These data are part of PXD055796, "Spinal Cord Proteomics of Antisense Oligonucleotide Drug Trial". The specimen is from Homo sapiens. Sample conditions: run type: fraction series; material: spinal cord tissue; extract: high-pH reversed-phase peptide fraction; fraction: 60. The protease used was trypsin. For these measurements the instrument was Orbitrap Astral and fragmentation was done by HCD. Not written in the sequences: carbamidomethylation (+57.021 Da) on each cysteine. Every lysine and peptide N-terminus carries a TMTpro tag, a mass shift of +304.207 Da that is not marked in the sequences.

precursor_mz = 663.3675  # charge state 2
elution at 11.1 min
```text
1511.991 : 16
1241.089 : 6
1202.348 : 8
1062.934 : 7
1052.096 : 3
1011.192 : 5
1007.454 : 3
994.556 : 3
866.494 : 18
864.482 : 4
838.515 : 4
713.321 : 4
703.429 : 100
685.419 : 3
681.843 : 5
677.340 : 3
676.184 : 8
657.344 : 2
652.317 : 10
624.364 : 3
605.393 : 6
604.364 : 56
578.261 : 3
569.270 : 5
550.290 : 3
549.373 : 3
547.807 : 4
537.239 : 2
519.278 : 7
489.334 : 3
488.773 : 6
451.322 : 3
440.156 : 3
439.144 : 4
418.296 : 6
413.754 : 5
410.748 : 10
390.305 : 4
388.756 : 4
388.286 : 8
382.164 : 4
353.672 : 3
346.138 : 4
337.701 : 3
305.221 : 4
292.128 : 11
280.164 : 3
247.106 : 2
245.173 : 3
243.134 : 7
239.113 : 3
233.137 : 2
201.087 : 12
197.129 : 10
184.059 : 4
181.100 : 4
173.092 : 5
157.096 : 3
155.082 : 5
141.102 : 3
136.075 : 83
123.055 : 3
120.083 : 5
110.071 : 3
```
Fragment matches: 136.075: imm Y, 173.092: internal AE-CO, 201.087: internal AE, 243.134: y2-H2O, 292.128: internal YQ, 390.305: a1, 418.296: b1, 489.334: b2, 604.364: b3, 685.419: b4-H2O, 703.429: b4, 866.494: b5, 994.556: b6
Proposed sequence: LADVYQAEL (very likely, 95%)
Molecular formula: C54[13C]7H97N11[15N]2O19
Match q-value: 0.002
Source protein: Glial fibrillary acidic protein (GFAP, P14136)
Residues: 112-120
Taxon: Homo sapiens
Neutral mass: 1324.720 Da
Stretches of unproven order: A7-L9